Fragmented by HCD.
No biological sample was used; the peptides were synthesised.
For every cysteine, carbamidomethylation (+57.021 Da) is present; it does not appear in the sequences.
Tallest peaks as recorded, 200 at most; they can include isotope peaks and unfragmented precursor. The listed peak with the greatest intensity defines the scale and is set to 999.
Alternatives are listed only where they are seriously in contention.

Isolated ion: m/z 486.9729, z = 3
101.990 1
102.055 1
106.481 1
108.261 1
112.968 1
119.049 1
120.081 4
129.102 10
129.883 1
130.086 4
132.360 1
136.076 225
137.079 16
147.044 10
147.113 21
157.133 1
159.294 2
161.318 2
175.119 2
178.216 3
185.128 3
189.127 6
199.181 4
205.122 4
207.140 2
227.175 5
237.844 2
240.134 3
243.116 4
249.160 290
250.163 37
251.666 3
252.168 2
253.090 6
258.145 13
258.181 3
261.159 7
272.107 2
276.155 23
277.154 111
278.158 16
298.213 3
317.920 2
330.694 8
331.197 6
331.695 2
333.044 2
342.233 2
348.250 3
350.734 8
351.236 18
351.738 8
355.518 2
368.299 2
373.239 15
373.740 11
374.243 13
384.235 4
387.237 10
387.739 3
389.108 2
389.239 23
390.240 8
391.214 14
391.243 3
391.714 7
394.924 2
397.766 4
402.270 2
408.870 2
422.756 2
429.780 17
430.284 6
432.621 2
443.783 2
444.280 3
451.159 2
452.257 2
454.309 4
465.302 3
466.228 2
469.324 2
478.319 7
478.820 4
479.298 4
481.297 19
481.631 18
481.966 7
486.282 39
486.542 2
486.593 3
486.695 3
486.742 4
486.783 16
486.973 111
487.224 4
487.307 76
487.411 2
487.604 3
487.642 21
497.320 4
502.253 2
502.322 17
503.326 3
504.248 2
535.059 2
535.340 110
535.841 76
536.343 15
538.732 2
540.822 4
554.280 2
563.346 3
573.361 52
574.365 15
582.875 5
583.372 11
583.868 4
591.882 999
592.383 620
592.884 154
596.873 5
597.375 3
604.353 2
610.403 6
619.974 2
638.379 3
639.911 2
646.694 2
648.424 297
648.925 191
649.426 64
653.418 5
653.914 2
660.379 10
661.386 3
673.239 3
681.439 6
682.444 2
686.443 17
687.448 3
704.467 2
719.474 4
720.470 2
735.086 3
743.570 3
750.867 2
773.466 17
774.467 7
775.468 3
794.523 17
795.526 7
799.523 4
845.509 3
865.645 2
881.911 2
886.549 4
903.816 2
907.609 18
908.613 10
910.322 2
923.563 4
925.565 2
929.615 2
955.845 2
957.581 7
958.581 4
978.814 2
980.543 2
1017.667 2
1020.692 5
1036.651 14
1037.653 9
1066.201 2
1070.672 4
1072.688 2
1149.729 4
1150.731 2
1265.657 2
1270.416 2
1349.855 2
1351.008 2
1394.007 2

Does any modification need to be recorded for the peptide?
No modifications to list.

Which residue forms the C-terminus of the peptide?
K (lysine).

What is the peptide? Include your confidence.
YLINRLLALIEK
Probability correct: 0.99
Not ruled out: none found

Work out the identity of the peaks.
* 147.113 = y1
* 276.155 = y2
* 389.239 = y3
* 502.322 = y4
* 251.666 = y4++
* 573.361 = y5
* 686.443 = y6
* 799.523 = y7
* 478.319 = y8++
* 535.340 = y9++
* 591.882 = y10++
* 394.924 = y10+++
* 648.424 = y11++
* 432.621 = y11+++
* 277.154 = b2
* 660.379 = b5
* 330.694 = b5++
* 773.466 = b6
* 387.237 = b6++
* 886.549 = b7
* 443.783 = b7++
* 957.581 = b8
* 479.298 = b8++
* 1070.672 = b9
* 129.102 = y1-H2O
* 130.086 = y1-NH3
* 258.145 = y2-H2O
* 582.875 = y10-H2O++
* 639.911 = y11-NH3++
* 583.372 = b10-H2O++
* 249.160 = a2
* 481.297 = precursor-NH3+++
* 486.973 = precursor+++
* 157.133 = internal LA-CO
* 185.128 = internal LA
* 199.181 = internal LI-CO
* 227.175 = internal LI
* 298.213 = internal LLA
* 384.235 = internal INR
* 497.320 = internal LINR
* 102.055 = immonium E
* 136.076 = immonium Y
* 137.079 = immonium Y 13C
* 250.163 = a2 13C
* 252.168 = y4++ 13C
* 278.158 = b2 13C
* 331.197 = b5++ 13C
* 331.695 = b5++ 13C2
* 387.739 = b6++ 13C
* 390.240 = y3 13C
* 391.243 = y3 13C2
* 478.820 = y8++ 13C
* 481.631 = precursor-NH3+++ 13C
* 481.966 = precursor-NH3+++ 13C2
* 487.307 = precursor+++ 13C
* 487.642 = precursor+++ 13C2
* 503.326 = y4 13C
* 535.841 = y9++ 13C
* 536.343 = y9++ 13C2
* 574.365 = y5 13C
* 592.383 = y10++ 13C
* 592.884 = y10++ 13C2
* 648.925 = y11++ 13C
* 649.426 = y11++ 13C2
* 661.386 = b5 13C
* 687.448 = y6 13C
* 774.467 = b6 13C
* 775.468 = b6 13C2
* 958.581 = b8 13C